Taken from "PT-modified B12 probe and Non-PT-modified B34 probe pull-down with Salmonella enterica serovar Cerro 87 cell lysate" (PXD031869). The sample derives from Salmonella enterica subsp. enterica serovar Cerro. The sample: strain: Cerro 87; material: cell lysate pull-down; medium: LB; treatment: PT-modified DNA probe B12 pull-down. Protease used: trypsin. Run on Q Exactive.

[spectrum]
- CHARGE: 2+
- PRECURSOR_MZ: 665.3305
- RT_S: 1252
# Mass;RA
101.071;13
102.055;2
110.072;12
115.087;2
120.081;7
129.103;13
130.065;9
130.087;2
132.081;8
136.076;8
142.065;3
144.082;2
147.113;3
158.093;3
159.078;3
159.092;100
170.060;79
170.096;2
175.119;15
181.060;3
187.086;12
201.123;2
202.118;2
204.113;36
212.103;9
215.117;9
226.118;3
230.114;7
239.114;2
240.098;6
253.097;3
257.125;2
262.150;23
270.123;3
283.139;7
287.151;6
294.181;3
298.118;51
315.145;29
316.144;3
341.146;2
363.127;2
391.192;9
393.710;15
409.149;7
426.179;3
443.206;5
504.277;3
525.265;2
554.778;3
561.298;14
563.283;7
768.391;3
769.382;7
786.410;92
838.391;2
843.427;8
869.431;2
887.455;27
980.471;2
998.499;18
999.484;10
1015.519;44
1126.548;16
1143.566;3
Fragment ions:
  101.071 imm(Q)
  102.055 imm(E)
  158.093 y1-NH3
  159.092 imm(W)
  175.119 y1
  202.118 internal-QT-CO
  212.103 internal-QT-H2O
  226.118 internal-PQ
  230.114 internal-QT
  257.125 internal-QQ
  262.150 y2
  283.139 internal-PQG
  287.151 a2
  298.118 b2-NH3
  315.145 b2
  391.192 y3
  393.710 y7^2+
  426.179 b3-NH3
  443.206 b3
  504.277 y4
  525.265 internal-PQGLE
  561.298 y5
  563.283 y10-H2O^2+
  768.391 y7-H2O
  769.382 y7-NH3
  786.410 y7
  887.455 y8
  998.499 y9-NH3
  1015.519 y9
  1126.548 y10-NH3
  1143.566 y10
Best hit: WQQTPQGLESR
Confidence: 99%
Molecular formula: C57H88N18O19
Mass error: -0.7 ppm
Share of listed intensity explained: 66%
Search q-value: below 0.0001
Observed mass: 1328.646 Da